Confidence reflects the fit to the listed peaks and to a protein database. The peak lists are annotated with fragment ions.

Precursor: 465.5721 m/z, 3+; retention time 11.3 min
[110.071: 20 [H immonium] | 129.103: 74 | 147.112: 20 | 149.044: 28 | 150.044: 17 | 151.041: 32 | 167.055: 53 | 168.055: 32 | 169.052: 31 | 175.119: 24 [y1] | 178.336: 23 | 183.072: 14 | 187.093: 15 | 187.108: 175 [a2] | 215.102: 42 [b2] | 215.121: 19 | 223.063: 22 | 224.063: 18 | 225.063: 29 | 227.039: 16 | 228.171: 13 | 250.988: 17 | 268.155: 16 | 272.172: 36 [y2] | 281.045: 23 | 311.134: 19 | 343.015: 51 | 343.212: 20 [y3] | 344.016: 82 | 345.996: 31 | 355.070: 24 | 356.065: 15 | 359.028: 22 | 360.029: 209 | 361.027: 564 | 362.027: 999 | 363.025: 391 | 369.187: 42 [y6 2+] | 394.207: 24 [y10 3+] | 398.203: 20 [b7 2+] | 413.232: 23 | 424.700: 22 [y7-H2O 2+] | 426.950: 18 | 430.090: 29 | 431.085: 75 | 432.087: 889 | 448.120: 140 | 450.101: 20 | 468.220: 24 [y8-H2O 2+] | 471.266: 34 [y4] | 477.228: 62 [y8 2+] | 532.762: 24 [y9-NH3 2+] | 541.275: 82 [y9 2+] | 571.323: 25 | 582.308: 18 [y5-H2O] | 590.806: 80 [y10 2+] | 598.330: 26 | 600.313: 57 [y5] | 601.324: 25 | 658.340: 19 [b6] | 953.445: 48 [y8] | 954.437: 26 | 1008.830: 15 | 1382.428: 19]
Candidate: DVVKSEHEQAPR
ID confidence: 99%
Modified residues: none | Calculated monoisotopic mass: 1393.6950 Da | Mass error: -0.4 ppm | Explained intensity: 17% | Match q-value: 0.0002 | Source protein: Heat shock protein HslJ (VC_1663, Q9KRH9) | Organism: Vibrio cholerae | Neutral mass: 1393.694 Da | Order not fixed by the main ion series: D1-V2, S5-E6

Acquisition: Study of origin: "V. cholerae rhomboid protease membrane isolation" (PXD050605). The biological source of the sample is Vibrio cholerae O1 biovar El Tor str. N16961. Experimental condition: strain: N16961; material: membrane fraction; fraction: gel band 10. Digestion of the proteins employed trypsin. What were the spectra measured on? Orbitrap Fusion Lumos.